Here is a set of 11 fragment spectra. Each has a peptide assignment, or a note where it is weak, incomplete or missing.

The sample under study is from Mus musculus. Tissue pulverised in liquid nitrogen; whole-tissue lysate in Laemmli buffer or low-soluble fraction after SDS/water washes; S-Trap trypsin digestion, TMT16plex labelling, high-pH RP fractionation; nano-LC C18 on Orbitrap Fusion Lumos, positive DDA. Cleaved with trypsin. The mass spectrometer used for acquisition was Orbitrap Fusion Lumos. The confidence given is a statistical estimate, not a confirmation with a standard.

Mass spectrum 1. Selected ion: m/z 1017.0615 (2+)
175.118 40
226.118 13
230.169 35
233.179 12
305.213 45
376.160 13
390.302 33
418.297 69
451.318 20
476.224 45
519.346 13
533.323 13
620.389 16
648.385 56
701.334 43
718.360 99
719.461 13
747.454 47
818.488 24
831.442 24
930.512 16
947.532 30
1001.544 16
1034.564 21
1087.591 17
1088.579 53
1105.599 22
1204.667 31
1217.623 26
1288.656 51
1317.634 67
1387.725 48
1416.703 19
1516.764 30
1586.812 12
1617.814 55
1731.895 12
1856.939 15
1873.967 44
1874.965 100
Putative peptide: [TMTpro]-LTEVAESAVIPQWQ[Deamidated]R selected as M+1 - 40%; or [TMTpro]-LTEVAESAVIPQ[Deamidated]WQR selected as M+1 - 25%; or [TMTpro]-LTEVAESAVIPQWQR selected as M+2 - 25%
From protein: Alanine--tRNA ligase, mitochondrial (Aars2, Q14CH7)
Organism: Mus musculus
Measured neutral mass: 2032.108 Da (M+1 peak)
Assignments, assuming the first:
175.12  y(1)+
305.21  tag ion
390.30  a(1)+
418.30  b(1)+
519.35  b(2)+
620.39  a(3)+
648.39  b(3)+
719.46  a(4)+
747.45  b(4)+
818.49  b(5)+
947.53  b(6)+
1034.56  b(7)+
1087.59  b(8)-H2O+
1105.60  b(8)+
1204.67  b(9)+

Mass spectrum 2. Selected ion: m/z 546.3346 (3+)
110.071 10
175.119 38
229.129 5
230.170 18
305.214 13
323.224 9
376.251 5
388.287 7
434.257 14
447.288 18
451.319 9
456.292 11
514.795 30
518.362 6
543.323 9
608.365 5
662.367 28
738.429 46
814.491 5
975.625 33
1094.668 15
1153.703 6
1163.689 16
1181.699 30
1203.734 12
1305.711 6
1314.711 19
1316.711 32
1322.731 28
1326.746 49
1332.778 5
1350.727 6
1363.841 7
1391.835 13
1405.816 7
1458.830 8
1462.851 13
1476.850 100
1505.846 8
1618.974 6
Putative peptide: [TMTpro]-ELDK[TMTpro]SPLAR - 99%
Matched intensity: 35%
From protein: Ras-like protein family member 12 (Rasl12, Q08AT1)
Organism: Mus musculus
Measured neutral mass: 1635.982 Da
Order taken from the database: L2-D3, P6-L7
Assignments:
175.12  y(1)+
229.13  y(2)-NH3+
305.21  tag ion
434.26  b(1)+
456.29  y(4)+
543.32  y(5)+
662.37  b(3)+
975.63  y(6)+
1094.67  b(4)+
1153.70  a(5)+
1163.69  b(5)-H2O+
1181.70  b(5)+
1203.73  y(8)+
1363.84  a(7)+
1391.84  b(7)+

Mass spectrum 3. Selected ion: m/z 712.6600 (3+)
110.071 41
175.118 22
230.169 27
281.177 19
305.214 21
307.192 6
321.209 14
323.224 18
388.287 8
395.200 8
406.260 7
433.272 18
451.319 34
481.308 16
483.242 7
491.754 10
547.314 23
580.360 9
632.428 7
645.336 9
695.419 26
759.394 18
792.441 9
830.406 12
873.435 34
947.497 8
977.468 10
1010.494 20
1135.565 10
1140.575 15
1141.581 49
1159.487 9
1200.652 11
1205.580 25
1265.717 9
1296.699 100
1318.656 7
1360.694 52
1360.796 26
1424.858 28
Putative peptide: [+304.2071]-QNPDNHC[+45.9877]FC[+45.9877]TEK[+304.2071] - 90%
From protein: Platelet glycoprotein 4 (Cd36, Q08857)
Organism: Mus musculus
Measured neutral mass: 2134.958 Da
Assignments:
110.07  imm H
305.21  tag ion
433.27  b(1)+
451.32  y(1)+
547.31  b(2)+
580.36  y(2)+
759.39  b(4)+
830.41  y(4)+
873.44  b(5)+
977.47  y(5)+
1010.49  b(6)+
1159.49  b(7)+

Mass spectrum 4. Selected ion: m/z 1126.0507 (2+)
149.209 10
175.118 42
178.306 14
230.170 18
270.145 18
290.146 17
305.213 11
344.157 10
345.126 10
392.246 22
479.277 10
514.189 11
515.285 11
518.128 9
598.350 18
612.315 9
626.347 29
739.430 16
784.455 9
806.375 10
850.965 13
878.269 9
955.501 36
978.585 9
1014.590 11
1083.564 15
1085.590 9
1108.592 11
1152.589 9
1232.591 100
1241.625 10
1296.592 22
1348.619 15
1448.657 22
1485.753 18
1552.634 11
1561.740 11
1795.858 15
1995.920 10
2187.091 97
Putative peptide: [TMTpro]-SSFLTDGASAMLIM[Oxidation]SEDR - 90%; or [TMTpro]-SSFLTDGASAM[Oxidation]LIMSEDR - 5%
Matched intensity: 54%
From protein: Trifunctional enzyme subunit beta, mitochondrial (Hadhb, Q99JY0)
Organism: Mus musculus
Measured neutral mass: 2250.087 Da
Specificity: one end was not made by the enzyme
Order taken from the database: T5-D6, G7-A8, S9-A10, M11-L12, I13-E16
Assignments, assuming the first:
175.12  y(1)+
290.15  y(2)+
305.21  tag ion
392.25  b(1)+
479.28  b(2)+
598.35  a(3)+
626.35  b(3)+
739.43  b(4)+
955.50  b(6)+
1083.56  b(8)+
1152.59  b(9)-H2O+
1232.59  y(12)-CH4SO+
1241.63  b(10)+
1296.59  y(12)+
1448.66  y(14)-CH4SO+
1485.75  b(12)+
1795.86  y(17)-CH4SO+

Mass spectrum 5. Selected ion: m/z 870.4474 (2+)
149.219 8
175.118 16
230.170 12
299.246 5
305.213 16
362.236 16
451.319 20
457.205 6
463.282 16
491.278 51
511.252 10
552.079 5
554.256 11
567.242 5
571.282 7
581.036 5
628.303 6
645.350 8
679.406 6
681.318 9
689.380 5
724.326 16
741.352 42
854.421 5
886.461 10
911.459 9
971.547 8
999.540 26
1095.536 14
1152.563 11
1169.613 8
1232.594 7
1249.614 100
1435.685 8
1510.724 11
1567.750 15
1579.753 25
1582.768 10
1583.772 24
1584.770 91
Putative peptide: [TMTpro]-GEPGPSGLP[Oxidation]GPP[Oxidation]GER - 75%; or other - 25%
Measured neutral mass: 1738.880 Da
Assignments:
175.12  y(1)+
305.21  tag ion
362.24  b(1)+
457.21  y(4)-NH3+
463.28  a(2)+
491.28  b(2)+
554.26  y(5)-NH3+
567.24  P[Oxidation]GPP[Oxidation]GE internal
571.28  y(5)+
628.30  y(6)+
645.35  b(4)+
681.32  y(14)-NH3++
724.33  y(7)-NH3+
741.35  y(7)+
886.46  b(7)+
911.46  y(9)+
971.55  a(8)+
999.54  b(8)+
1095.54  y(11)+
1152.56  y(12)+
1169.61  b(10)+
1232.59  y(13)-NH3+
1249.61  y(13)+

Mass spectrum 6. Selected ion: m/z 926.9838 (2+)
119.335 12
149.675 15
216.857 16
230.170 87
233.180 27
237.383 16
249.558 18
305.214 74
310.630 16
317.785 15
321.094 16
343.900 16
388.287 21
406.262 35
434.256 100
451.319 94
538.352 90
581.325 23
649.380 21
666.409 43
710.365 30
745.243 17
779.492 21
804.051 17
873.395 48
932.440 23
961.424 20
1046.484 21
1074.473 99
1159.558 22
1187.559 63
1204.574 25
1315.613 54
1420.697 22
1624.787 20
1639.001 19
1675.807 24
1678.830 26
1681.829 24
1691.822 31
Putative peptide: [TMTpro]-EFEM[Dioxidation]SNLQSK[TMTpro] - 90%
Matched intensity: 61%
Measured neutral mass: 1851.953 Da
Order taken from the database: S5-N6
Assignments:
305.21  tag ion
406.26  a(1)+
434.26  b(1)+
451.32  y(1)+
538.35  y(2)+
581.33  b(2)+
649.38  y(3)-NH3+
666.41  y(3)+
710.37  b(3)+
779.49  y(4)+
873.40  b(4)+
1046.48  a(6)+
1074.47  b(6)+
1159.56  a(7)+
1187.56  b(7)+
1315.61  b(8)+

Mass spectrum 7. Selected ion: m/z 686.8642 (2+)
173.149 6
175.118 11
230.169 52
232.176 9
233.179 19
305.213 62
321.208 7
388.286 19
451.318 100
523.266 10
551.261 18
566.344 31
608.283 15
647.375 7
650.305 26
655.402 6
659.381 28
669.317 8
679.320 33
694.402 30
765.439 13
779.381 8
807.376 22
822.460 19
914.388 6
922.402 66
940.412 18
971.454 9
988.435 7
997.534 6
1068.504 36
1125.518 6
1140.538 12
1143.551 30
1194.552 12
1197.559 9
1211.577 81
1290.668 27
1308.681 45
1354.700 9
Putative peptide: [+304.2071]-PC[+45.9877]GAQDK[+304.2071] - 90%
From protein: Methylthioribulose-1-phosphate dehydratase (Apip, Q9WVQ5)
Organism: Mus musculus
Measured neutral mass: 1371.714 Da
Assignments:
305.21  tag ion
451.32  y(1)+
523.27  a(2)+
551.26  b(2)+
566.34  y(2)+
608.28  b(3)+
679.32  b(4)+
694.40  y(3)+
765.44  y(4)+
779.38  a(5)+
807.38  b(5)+
822.46  y(5)+
922.40  b(6)+
971.45  y(6)+

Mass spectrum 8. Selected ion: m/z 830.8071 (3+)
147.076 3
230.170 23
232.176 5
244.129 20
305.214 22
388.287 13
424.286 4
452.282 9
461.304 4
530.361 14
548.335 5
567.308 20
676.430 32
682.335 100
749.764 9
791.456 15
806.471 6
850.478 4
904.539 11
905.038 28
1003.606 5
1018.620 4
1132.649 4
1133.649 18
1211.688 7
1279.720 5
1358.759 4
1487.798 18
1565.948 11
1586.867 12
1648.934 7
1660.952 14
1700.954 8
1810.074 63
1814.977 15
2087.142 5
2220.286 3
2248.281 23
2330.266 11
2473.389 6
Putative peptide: [TMTpro]-FDDPK[TMTpro]FEVIDK[TMTpro]PQ - 99%
Matched intensity: 62%
From protein: ATP synthase peripheral stalk subunit F6, mitochondrial (Atp5pf, P97450)
Organism: Mus musculus
Measured neutral mass: 2489.399 Da
Specificity: one end was not made by the enzyme
Order taken from the database: P4-K5
Assignments:
147.08  y(1)+
244.13  y(2)+
305.21  tag ion
424.29  a(1)+
452.28  b(1)+
530.36  PK[TMTpro] internal
548.34  DK[TMTpro] internal
567.31  b(2)+
676.43  y(3)+
682.34  b(3)+
791.46  y(4)+
806.47  PK[TMTpro]FE internal
850.48  b(9)++
904.54  y(5)+
905.04  y(10)++
1003.61  y(6)+
1018.62  PK[TMTpro]FEVI internal
1132.65  y(7)+
1211.69  b(5)+
1279.72  y(8)+
1358.76  b(6)+
1487.80  b(7)+
1586.87  b(8)+
1814.98  b(10)+

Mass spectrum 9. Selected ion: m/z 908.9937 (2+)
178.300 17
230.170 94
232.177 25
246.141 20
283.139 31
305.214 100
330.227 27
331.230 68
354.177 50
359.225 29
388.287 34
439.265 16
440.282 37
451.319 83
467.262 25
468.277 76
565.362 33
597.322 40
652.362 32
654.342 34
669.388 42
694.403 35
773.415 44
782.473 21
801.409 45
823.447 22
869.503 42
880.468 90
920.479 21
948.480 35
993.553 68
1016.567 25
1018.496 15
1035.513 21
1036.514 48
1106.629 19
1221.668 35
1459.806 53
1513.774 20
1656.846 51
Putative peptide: [TMTpro]-YEGFFSLW[Dioxidation]K[TMTpro] - 90%
Matched intensity: 43%
From protein: Mitochondrial 2-oxoglutarate/malate carrier protein (Slc25a11, Q9CR62)
Organism: Mus musculus
Measured neutral mass: 1815.973 Da
Order taken from the database: none
Assignments:
305.21  tag ion
440.28  a(1)+
451.32  y(1)+
468.28  b(1)+
597.32  b(2)+
652.36  y(2)-NH3+
654.34  b(3)+
669.39  y(2)+
773.42  a(4)+
782.47  y(3)+
801.41  b(4)+
869.50  y(4)+
920.48  a(5)+
948.48  b(5)+
1016.57  y(5)+
1035.51  b(6)+

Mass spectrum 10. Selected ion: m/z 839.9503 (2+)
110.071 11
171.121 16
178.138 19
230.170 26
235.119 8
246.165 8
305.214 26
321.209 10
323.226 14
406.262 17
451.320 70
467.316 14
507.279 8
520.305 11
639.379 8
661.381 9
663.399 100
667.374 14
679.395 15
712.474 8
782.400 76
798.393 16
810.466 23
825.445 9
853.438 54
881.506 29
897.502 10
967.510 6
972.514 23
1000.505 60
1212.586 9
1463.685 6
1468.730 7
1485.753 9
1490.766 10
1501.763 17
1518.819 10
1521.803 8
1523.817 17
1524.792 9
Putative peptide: [TMTpro]-TNFDAFP[Oxidation]DK[TMTpro] - 75%; or other - 25%
Measured neutral mass: 1677.886 Da
Assignments:
305.21  tag ion
406.26  b(1)+
451.32  y(1)+
520.31  b(2)+
639.38  a(3)+
661.38  y(3)-H2O+
667.37  b(3)+
679.40  y(3)+
782.40  b(4)+
825.45  a(5)+
853.44  b(5)+
897.50  y(5)+
972.51  a(6)+
1000.51  b(6)+

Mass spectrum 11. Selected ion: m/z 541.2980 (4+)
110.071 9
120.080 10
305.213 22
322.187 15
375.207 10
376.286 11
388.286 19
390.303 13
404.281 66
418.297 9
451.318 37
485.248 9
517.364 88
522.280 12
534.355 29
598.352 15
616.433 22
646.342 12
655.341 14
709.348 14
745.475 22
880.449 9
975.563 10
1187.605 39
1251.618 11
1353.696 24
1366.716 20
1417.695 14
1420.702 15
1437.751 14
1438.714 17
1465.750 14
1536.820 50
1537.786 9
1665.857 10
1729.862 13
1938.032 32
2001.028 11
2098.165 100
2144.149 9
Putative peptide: not identified
Measured neutral mass: 2161.163 Da